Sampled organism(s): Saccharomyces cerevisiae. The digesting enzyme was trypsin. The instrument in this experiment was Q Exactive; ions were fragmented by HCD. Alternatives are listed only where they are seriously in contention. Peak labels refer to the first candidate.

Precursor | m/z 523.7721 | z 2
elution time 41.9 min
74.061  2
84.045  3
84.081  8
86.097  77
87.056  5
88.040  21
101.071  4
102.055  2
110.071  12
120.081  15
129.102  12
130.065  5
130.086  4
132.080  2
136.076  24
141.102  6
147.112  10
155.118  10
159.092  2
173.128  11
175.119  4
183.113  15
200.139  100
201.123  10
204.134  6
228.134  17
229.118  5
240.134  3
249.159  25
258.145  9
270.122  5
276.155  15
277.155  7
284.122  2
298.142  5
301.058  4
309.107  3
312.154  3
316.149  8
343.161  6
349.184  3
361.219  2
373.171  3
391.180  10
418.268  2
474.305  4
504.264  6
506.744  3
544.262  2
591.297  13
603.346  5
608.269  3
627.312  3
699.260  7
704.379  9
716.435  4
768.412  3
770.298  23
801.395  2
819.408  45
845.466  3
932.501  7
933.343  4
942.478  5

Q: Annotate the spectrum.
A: 200.139 is a2, 86.097 is Imm-L/I, 819.408 is y7, 88.040 is Imm-D, 228.134 is b2, 183.113 is internal LS-H2O, 276.155 is y2, 591.297 is y5, 129.102 is y1-H2O, 173.128 is internal LS-CO, 201.123 is internal LS, 391.180 is y3, 147.112 is y1, 704.379 is y6, 258.145 is y2-H2O, 84.081 is Imm-K-NH3, 316.149 is internal DLS, 504.264 is y4, 343.161 is b3, 229.118 is internal ID, 87.056 is a1, 298.142 is internal DLS-H2O, 130.086 is y1-NH3, 373.171 is y3-H2O, 84.045 is Imm-E-H2O, 801.395 is y7-H2O, 102.055 is Imm-E

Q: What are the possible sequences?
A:
1) NIDLSLDEK, 99%

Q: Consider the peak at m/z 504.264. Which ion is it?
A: The peak at m/z 504.264 is the ion y4, which here means the last 4 residues (LDEK), charge 1+.